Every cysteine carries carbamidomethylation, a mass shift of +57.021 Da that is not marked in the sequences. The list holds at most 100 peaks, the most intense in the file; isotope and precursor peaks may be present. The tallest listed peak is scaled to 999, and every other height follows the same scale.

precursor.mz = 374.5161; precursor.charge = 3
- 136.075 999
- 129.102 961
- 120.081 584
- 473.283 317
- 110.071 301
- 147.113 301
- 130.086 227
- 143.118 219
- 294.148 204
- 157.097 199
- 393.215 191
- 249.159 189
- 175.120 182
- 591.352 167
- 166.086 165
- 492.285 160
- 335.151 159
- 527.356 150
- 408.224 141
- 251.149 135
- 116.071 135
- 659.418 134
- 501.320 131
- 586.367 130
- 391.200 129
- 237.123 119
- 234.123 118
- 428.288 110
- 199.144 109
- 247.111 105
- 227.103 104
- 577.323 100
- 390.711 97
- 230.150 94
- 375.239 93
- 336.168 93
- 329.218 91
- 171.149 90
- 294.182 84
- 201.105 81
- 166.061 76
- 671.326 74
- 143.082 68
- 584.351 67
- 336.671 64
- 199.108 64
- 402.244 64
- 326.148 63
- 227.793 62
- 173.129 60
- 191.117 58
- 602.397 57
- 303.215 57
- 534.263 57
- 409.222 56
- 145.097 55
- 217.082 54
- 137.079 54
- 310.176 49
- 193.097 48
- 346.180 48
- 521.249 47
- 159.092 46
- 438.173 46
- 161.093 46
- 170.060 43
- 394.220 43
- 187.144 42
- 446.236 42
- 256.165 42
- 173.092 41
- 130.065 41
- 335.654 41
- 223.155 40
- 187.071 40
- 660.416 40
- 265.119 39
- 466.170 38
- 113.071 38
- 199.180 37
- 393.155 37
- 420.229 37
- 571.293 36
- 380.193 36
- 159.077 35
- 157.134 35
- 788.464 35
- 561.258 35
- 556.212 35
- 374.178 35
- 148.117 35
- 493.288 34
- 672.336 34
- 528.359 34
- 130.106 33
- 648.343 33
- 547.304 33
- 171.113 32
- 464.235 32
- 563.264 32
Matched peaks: [(136.075, "Y immonium"), (129.102, "y1-H2O"), (120.081, "F immonium"), (110.071, "H immonium"), (147.113, "y1"), (130.086, "y1-NH3"), (408.224, "y3"), (251.149, "b2"), (391.200, "y3-NH3"), (294.182, "y2"), (137.079, "Y immonium 13C"), (438.173, "internal HENG"), (223.155, "a2"), (571.293, "y4"), (380.193, "b3"), (148.117, "y1 13C"), (130.106, "y1-H2O 13C")]
Match: IHENGYNFK
Assignment confidence: firm, 99%
Modified residues: none; Formula: C51H72N14O15; Monoisotopic mass: 1120.5302 Da; Intensity explained: 38%; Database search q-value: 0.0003

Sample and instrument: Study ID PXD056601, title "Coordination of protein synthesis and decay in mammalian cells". Organism of origin: Mus musculus. Proteins were proteolysed with trypsin. Instrument = Orbitrap Exploris 480; fragmentation = HCD.